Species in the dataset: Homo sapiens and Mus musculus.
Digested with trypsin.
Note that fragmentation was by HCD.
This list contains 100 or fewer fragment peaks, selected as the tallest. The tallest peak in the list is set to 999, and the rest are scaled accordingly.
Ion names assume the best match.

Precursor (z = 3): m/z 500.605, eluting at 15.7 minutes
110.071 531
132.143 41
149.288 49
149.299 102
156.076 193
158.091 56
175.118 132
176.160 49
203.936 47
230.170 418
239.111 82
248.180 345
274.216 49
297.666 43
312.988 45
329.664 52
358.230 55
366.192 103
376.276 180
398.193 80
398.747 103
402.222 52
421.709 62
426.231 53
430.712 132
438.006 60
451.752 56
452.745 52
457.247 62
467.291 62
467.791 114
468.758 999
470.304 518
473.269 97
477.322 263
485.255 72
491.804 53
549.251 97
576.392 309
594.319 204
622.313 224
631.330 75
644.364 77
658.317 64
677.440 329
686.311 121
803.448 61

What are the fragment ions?
- y1, 376.276
- y2, 477.322
- y3, 576.392
- y4, 677.440
- b2, 402.222
- b3, 549.251
- b4, 686.311
- y5-H2O^2, 398.747
- b3-CH4SO, 485.255
- b4-CH4SO, 622.313
- a4, 658.317
- imm(H), 110.071
- cleaved tag, 230.170

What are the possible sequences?
[TMT6plex]-DGM[Oxidation]HHTVTK[TMT6plex] (confidence 99%)

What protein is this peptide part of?
TATA-binding protein-associated factor 172 (BTAF1, O14981, Homo sapiens), residues 958 to 966 (not unique: other genes encoding it, 1).

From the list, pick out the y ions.
y1, y2, y3 and y4.